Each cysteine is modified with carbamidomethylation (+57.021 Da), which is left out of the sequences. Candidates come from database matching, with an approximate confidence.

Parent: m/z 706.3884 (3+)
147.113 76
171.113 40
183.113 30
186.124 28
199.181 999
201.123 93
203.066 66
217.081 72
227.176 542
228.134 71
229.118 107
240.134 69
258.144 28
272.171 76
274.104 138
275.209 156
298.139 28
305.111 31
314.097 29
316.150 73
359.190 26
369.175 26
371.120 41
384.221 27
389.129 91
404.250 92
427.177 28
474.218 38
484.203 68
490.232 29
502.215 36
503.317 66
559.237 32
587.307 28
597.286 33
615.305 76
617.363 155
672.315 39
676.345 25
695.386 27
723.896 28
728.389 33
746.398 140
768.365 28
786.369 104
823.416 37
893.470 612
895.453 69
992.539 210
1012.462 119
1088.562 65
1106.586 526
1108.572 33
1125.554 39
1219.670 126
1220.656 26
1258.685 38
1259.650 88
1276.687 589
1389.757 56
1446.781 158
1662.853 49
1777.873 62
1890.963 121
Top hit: LLLDSEGLGLNVFENVEKK
Certainty: high
Modifications: none | Theoretical neutral mass: 2116.1416 Da | Matched intensity: 85% | Cleavages seen: 16 of 18 | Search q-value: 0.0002 | From protein: Prohibitin (BJF96_g7545, A0A2J8BWU3) | Location: 290-308 | Neutral mass: 2116.143 Da | Residues the ladder does not order: S5-E6
Marked peaks:
  147.113 y1 +K
  275.209 y2 +K
  404.250 y3 +E
  503.317 y4 +V
  617.363 y5 +N
  746.398 y6 +E
  893.470 y7 +F
  992.539 y8 +V
  1106.586 y9 +N
  1219.670 y10 +L
  1276.687 y11 +G
  1389.757 y12 +L
  695.386 y12++
  1446.781 y13 +G
  723.896 y13++
  1662.853 y15 +SE
  1777.873 y16 +D
  1890.963 y17 +L
  227.176 b2 +LL
  728.389 b7
  1088.562 y9-H2O
  1258.685 y11-H2O
  1259.650 y11-NH3
  823.416 y15-NH3++
  1108.572 b11-NH3
  199.181 a2
  171.113 GL internal
  201.123 LD-CO internal
  203.066 DS internal
  217.081 SE internal
  228.134 LN internal
  229.118 LD internal
  240.134 EK-H2O internal
  258.144 EK internal
  274.104 SEG internal
  298.139 LDS-H2O internal
  316.150 LDS internal
  384.221 GLNV internal
  389.129 DSEG internal
  490.232 NVFE internal

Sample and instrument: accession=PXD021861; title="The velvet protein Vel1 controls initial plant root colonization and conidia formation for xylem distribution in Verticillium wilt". Sample organism: Verticillium dahliae JR2. The sample: strain: JR2; material: mycelium; medium: potato dextrose medium; time: 72 h growth; extract: GFP-Trap affinity pull-down. Enzymatic digestion was performed using trypsin. The spectra were recorded on Q Exactive HF. Fragments with a clear isotope pattern were recalculated as singly charged ions.